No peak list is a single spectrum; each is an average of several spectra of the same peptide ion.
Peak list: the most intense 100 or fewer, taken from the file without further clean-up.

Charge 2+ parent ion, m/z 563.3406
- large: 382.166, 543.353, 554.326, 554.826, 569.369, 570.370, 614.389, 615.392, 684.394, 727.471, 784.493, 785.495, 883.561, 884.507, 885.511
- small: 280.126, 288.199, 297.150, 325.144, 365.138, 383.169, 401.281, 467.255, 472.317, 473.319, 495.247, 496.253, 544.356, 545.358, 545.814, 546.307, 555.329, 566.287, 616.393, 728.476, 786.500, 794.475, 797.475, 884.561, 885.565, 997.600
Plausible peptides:
#1 QNVGLAAALIR | 99%
Calculated monoisotopic mass: 1124.6666 Da
Labelled peaks: y(2) = 288.20, b(3)-NH3 = 325.14, b(4)-NH3 = 382.17, b(4)-NH3 13C = 383.17, y(3) = 401.28, y(4) = 472.32, y(4) 13C = 473.32, b(5)-NH3 = 495.25, b(5)-NH3 13C = 496.25, y(5) = 543.35, y(5) 13C = 544.36, y(5) 13C2 = 545.36, precursor-H2O^2+ = 554.33, precursor-H2O^2+ 13C = 554.83, precursor-H2O^2+ 13C2 = 555.33, b(6)-NH3 = 566.29, y(6) = 614.39, y(6) 13C = 615.39, y(6) 13C2 = 616.39, y(7) = 727.47, y(7) 13C = 728.48, y(8) = 784.49, y(8) 13C = 785.50, y(8) 13C2 = 786.50, y(9) = 883.56, y(9) 13C = 884.56, y(9) 13C2 = 885.57, y(10) = 997.60

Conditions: Sample organism: Zea mays. Fragment ions were generated by CID.